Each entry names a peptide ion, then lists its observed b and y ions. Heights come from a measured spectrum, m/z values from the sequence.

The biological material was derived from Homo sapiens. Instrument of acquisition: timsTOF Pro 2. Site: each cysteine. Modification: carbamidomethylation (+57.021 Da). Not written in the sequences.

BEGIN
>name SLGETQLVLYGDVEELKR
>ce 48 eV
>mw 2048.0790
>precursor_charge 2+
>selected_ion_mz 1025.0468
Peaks
303.214 ... 1000 y2
674.383 ... 776 y5
729.378 ... 816 b7
828.446 ... 697 b8
941.530 ... 947 b9
945.500 ... 631 y8
1108.563 ... 671 y9
1221.647 ... 118 y10
END

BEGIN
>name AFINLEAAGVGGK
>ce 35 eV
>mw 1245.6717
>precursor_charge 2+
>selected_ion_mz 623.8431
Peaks
219.113 ... 660 b2
261.156 ... 1000 y3
332.197 ... 296 b3
360.224 ... 360 y4
417.246 ... 399 y5
446.240 ... 621 b4
488.283 ... 340 y6
559.320 ... 921 y7
559.324 ... 350 b5
688.362 ... 764 y8
688.366 ... 537 b6
759.404 ... 424 b7
801.446 ... 581 y9
830.441 ... 394 b8
915.489 ... 719 y10
1028.573 ... 379 y11
END

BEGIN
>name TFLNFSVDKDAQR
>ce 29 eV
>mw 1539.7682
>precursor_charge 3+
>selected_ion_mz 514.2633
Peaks
245.124 ... 650 y4^2
374.215 ... 312 y3
416.220 ... 688 y7^2
459.736 ... 599 y8^2
489.242 ... 338 y4
533.270 ... 605 y9^2
590.291 ... 1000 y10^2
617.337 ... 548 y5
623.319 ... 611 b5
646.833 ... 745 y11^2
720.367 ... 146 y12^2
732.363 ... 732 y6
831.432 ... 439 y7
918.464 ... 503 y8
1052.541 ... 57 b9
1065.532 ... 414 y9
1179.575 ... 325 y10
END

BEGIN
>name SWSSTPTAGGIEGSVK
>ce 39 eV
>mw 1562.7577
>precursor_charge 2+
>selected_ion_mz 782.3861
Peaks
274.119 ... 747 b2
519.277 ... 680 y5
746.404 ... 1000 y8
817.441 ... 707 y9
932.411 ... 667 b10
1015.542 ... 947 y11
END

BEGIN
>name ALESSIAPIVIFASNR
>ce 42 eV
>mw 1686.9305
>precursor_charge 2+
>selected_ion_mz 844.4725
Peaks
314.171 ... 385 b3
376.194 ... 173 y3
401.203 ... 185 b4
447.231 ... 191 y4
488.235 ... 288 b5
594.299 ... 372 y5
601.319 ... 259 b6
672.356 ... 304 b7
707.383 ... 340 y6
769.409 ... 113 b8
806.452 ... 261 y7
882.493 ... 173 b9
919.536 ... 259 y8
981.562 ... 216 b10
1016.589 ... 1000 y9
1087.626 ... 696 y10
1094.646 ... 254 b11
1200.710 ... 187 y11
1241.714 ... 86 b12
1287.742 ... 230 y12
1374.774 ... 137 y13
1503.817 ... 135 y14
END

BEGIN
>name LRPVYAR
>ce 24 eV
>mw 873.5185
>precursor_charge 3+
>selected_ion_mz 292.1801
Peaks
246.156 ... 513 y2
270.192 ... 452 b2
303.174 ... 658 y5^2
367.245 ... 45 b3
381.224 ... 482 y6^2
409.219 ... 1000 y3
466.314 ... 528 b4
508.288 ... 407 y4
605.341 ... 392 y5
END

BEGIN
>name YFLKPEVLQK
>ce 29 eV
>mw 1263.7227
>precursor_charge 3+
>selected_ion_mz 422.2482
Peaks
275.171 ... 185 y2
357.213 ... 244 y6^2
388.255 ... 377 y3
421.261 ... 524 y7^2
424.223 ... 248 b3
439.245 ... 192 b7^2
487.324 ... 213 y4
551.337 ... 223 y9^2
552.318 ... 80 b4
616.366 ... 271 y5
649.371 ... 95 b5
713.419 ... 1000 y6
778.413 ... 145 b6
841.514 ... 333 y7
954.598 ... 88 y8
END

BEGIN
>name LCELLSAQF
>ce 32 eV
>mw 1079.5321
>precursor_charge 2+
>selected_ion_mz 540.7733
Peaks
274.122 ... 695 b2
294.145 ... 901 y2
403.165 ... 740 b3
452.214 ... 611 y4
516.249 ... 1000 b4
629.333 ... 649 b5
678.382 ... 305 y6
716.365 ... 214 b6
787.402 ... 740 b7
END

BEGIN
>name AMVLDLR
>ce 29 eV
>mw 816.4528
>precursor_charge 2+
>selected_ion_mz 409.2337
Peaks
288.203 ... 182 y2
403.230 ... 294 y3
516.314 ... 365 y4
615.382 ... 1000 y5
746.423 ... 171 y6
END

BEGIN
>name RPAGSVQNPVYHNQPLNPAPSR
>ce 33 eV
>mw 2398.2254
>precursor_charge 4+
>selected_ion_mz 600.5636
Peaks
321.172 ... 444 y6^2
348.693 ... 409 b7^2
359.204 ... 647 y3
382.220 ... 302 b4
430.241 ... 524 y4
469.252 ... 373 b5
527.294 ... 1000 y5
568.320 ... 583 b6
585.307 ... 266 b11^2
615.821 ... 425 y11^2
641.337 ... 532 y6
653.836 ... 313 b12^2
696.379 ... 405 b7
697.352 ... 322 y12^2
710.858 ... 317 b13^2
754.421 ... 290 y7
774.887 ... 837 b14^2
795.413 ... 230 y14^2
810.422 ... 250 b8
823.413 ... 512 b15^2
851.473 ... 238 y8
852.434 ... 397 y15^2
879.955 ... 341 b16^2
936.977 ... 389 b17^2
979.532 ... 198 y9
1006.543 ... 36 b10
1169.606 ... 95 b11
1230.634 ... 190 y11
END